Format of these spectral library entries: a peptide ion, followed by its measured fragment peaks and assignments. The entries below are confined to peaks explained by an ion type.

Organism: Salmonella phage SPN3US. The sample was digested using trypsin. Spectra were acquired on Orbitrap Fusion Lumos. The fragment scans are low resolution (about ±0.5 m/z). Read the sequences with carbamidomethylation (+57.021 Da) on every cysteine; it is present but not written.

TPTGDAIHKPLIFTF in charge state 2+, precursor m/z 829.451
110.15 24 H immonium
120.23 40 F immonium
166.11 37 y1
171.12 95 a2
199.18 100 b2
267.20 93 y2
300.21 22 b3
339.21 20 b4-H2O
357.23 23 b4
414.19 22 y3
454.32 20 b5-H2O
472.27 50 b5
543.28 38 b6
558.46 20 y9^2+
566.53 26 b11^2+
640.38 34 y5
656.42 32 b7
737.48 55 y6
765.45 22 a8
793.34 34 b8
865.57 26 y7
921.55 35 b9
Match probability: 0.99

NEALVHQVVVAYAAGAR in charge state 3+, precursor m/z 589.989
110.21 34 H immonium
136.18 58 Y immonium
157.17 19 y1-H2O
175.22 26 y1
216.19 38 a2
223.25 23 y5^2+
226.18 31 b2-H2O
244.24 82 b2
303.28 39 y3
315.23 30 b3
374.24 58 y4
396.70 21 b7^2+
445.32 81 y5
496.05 27 b9^2+
527.39 19 b5
545.35 21 b10^2+
608.38 100 y6
621.48 37 y12^2+
679.40 99 y7
727.52 20 y14^2+
763.07 47 y15^2+
778.47 78 y8
792.43 32 b7
827.64 19 y16^2+
877.45 41 y9
891.50 43 b8
976.60 22 y10
990.56 36 b9
Match probability: 0.99